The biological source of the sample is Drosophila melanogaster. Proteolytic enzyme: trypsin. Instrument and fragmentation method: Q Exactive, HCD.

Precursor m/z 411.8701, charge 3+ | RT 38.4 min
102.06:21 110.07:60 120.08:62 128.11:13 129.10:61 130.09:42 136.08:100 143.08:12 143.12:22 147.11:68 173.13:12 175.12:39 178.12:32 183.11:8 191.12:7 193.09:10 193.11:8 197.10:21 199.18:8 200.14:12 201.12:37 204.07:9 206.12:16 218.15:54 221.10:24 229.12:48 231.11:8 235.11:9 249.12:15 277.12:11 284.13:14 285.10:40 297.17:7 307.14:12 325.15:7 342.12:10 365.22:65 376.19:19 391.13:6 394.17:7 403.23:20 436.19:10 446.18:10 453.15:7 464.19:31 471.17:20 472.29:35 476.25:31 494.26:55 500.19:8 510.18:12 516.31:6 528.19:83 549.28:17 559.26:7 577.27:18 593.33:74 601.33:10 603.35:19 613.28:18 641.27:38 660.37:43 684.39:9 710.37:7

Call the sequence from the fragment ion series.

The uncharged mass of the precursor at m/z 411.8701 (3+) is 1232.588 Da.

Beginning at water plus a proton (19.018), read the y ions from the C-terminus:
y1 147.11: +128.09 = K
y2 218.15: +71.04 = A
y3 365.22: +147.07 = F
y4 494.26: +129.04 = E
y5 593.33: +99.07 = V
How far from the last y ion to MH+? 640.27 = a gap, not read here

b ions, from the N-terminus, starting at a proton (1.007):
b2 285.10: +284.09 = possibly H + M(+15.99) (order not shown)
b3 342.12: +57.02 = G
b4 471.17: +129.05 = E
b5 528.19: +57.02 = G
b6 641.27: +113.08 = L/I

Result: <gap 284.09>GEGLVEFAK, incomplete where a mass is shown. I and L are not distinguished.

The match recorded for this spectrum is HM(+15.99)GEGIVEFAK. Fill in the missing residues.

284.09 Da is HM(+15.99), whose residues add up to 284.094.
The peptide's calculated mass is 1232.586 Da.

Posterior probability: 99%
Identified fragments:
imm(E): 102.06
imm(H): 110.07
imm(F): 120.08
y1-H2O: 129.10
y1-NH3: 130.09
y1: 147.11
y3^2: 183.11
y2-H2O: 200.14
y2-NH3: 201.12
y2: 218.15
b2-CH4SO: 221.10
int. VE: 229.12
int. EF-CO: 249.12
int. EF: 277.12
b2: 285.10
y5^2: 297.17
b3: 342.12
y3: 365.22
int. VEF: 376.19
int. M(+15.99)GEG: 391.13
b4-H2O: 453.15
b5-CH4SO: 464.19
b4: 471.17
y4-H2O: 476.25
y4: 494.26
a5: 500.19
b5-H2O: 510.18
b5: 528.19
b6-CH4SO: 577.27
y5: 593.33
a6: 613.28
b6: 641.27